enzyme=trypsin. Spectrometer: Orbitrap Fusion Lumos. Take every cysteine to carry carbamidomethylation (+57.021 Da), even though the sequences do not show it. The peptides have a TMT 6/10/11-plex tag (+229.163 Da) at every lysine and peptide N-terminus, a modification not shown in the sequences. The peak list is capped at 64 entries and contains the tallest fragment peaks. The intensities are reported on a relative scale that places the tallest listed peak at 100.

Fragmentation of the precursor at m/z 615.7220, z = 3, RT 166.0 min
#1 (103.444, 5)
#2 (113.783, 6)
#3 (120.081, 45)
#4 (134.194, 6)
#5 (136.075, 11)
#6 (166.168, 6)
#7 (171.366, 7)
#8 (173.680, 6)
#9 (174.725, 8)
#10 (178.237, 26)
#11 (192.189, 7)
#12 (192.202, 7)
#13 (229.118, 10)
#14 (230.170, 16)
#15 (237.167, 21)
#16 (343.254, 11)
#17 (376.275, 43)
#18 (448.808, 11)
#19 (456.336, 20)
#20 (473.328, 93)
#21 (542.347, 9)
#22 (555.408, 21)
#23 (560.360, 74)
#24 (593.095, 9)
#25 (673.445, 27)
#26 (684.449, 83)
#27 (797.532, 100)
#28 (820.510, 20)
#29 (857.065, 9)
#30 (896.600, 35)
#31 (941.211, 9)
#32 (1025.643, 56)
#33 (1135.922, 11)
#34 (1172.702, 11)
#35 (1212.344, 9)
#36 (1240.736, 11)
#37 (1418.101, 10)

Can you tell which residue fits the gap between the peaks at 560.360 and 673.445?
Observed 113.085, residue mass 113.084, matched to leucine or isoleucine (L/I).

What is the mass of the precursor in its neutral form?
Multiplying (m/z − 1.00728) by 3 gives a neutral mass of 1844.144 Da.

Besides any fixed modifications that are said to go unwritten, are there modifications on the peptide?
No.

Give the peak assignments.
* 376.275 = y1 +K
* 473.328 = y2 +P
* 237.167 = y2^2
* 560.360 = y3 +S
* 673.445 = y4 +I
* 820.510 = y5 +F
* 343.254 = b1 +I
* 456.336 = b2 +I
* 555.408 = b3 +V
* 684.449 = b4 +E
* 797.532 = b5 +L
* 896.600 = b6 +V
* 1025.643 = b7 +E
* 1172.702 = b8 +F
* 542.347 = y3-18
* 229.118 = int VE
* 120.081 = immonium F
* 230.170 = whole tag

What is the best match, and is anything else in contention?
IIVELVEFISPK
Assignment confidence: very high, 99%
Other possibilities: none close